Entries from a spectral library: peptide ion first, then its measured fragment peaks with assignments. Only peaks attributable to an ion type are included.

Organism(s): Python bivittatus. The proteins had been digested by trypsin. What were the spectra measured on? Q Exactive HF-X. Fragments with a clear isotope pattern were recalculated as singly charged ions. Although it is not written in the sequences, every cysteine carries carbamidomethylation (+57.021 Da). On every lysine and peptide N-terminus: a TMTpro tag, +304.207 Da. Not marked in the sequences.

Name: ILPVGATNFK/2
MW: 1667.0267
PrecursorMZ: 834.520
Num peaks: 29
120.081 12 imm(F)
183.149 6 LP-CO internal
211.144 5 LP internal
305.214 37 whole tag
325.187 4 PVGA internal
390.304 34 a1
418.299 100 b1
451.320 39 y1
503.388 8 a2
531.383 84 b2
598.389 15 y2
628.435 4 b3
699.510 4 a4
712.432 16 y3
727.504 14 b4
784.526 6 b5
813.480 17 y4
855.564 6 b6
884.516 7 y5
941.539 31 y6
956.609 4 b7
1040.608 5 y7
1070.654 5 b8
1119.649 3 y8-H2O
1120.637 5 y8-NH3
1137.660 70 y8
1217.724 3 b9
1250.744 26 y9
1668.036 62 precursor
How sure: 99%

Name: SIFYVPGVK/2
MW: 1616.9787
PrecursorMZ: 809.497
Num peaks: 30
120.081 4 imm(F)
136.076 3 imm(Y)
261.159 1 IF internal
305.214 9 whole tag
311.139 1 FY internal
364.251 3 a1
392.246 21 b1
424.222 1 IFY internal
451.320 24 y1
477.336 6 a2
487.320 3 b2-H2O
505.330 17 b2
550.389 4 y2
607.410 5 y3
624.404 5 a3
652.399 30 b3
686.451 1 y4-H2O
704.463 100 y4
787.468 14 a4
797.453 1 b4-H2O
803.531 11 y5
815.462 52 b4
886.537 7 a5
914.531 43 b5
966.594 4 y6
1068.604 2 b7
1113.665 4 y7
1167.673 2 b8
1226.748 1 y8
1617.985 27 precursor
How sure: 99%

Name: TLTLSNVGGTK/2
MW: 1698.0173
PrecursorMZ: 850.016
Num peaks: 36
305.214 12 whole tag
378.267 3 a1
406.262 26 b1
451.320 18 y1
491.352 3 a2
501.336 3 b2-H2O
519.346 17 b2
552.368 7 y2
592.398 2 a3
602.383 5 b3-H2O
609.389 13 y3
620.394 25 b3
648.401 2 y4-H2O
666.411 38 y4
705.483 4 a4
715.467 6 b4-H2O
733.478 17 b4
765.479 12 y5
792.516 2 a5
802.499 3 b5-H2O
820.511 12 b5
841.011 4 precursor-H2O^2
879.522 11 y6
906.560 3 a6
916.542 6 b6-H2O
934.553 22 b6
966.554 21 y7
1005.626 5 a7
1033.621 20 b7
1079.637 9 y8
1090.645 6 b8
1147.664 4 b9
1180.686 10 y9
1248.713 4 b10
1293.772 7 y10
1699.025 100 precursor
How sure: 99%

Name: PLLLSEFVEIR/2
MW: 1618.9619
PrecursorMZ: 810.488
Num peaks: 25
120.081 10 imm(F)
158.092 2 y1-NH3
175.119 13 y1
271.176 2 y2-NH3
288.203 21 y2
305.215 8 whole tag
417.246 1 y3
487.357 4 a2
515.352 10 b2
600.442 2 a3
628.436 11 b3
663.383 7 y5
741.520 8 b4
792.426 2 y6
828.553 2 b5
879.457 7 y7
939.583 4 b6-H2O
957.594 7 b6
992.541 10 y8
1104.665 4 b7
1105.622 8 y9
1203.733 3 b8
1218.709 4 y10
1332.773 5 b9
1619.969 100 precursor
How sure: 99%

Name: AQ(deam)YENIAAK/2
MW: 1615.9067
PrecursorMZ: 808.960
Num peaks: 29
136.076 3 imm(Y)
293.113 3 Q(deam)Y internal
305.214 45 whole tag
348.256 20 a1
376.251 45 b1
451.320 77 y1
477.299 9 a2
504.347 4 y2-H2O
505.294 57 b2
522.357 55 y2
593.394 68 y3
640.362 11 a3
668.357 28 b3
706.478 18 y4
769.404 10 a4
797.400 47 b4
803.495 3 y5-NH3
820.521 21 y5
883.448 13 a5
894.417 3 b5-NH3
911.443 100 b5
949.564 12 y6
996.533 23 a6
1024.527 60 b6
1078.543 4 b7-NH3
1095.563 47 b7
1112.626 14 y7
1166.601 24 b8
1241.669 10 y8
How sure: 99%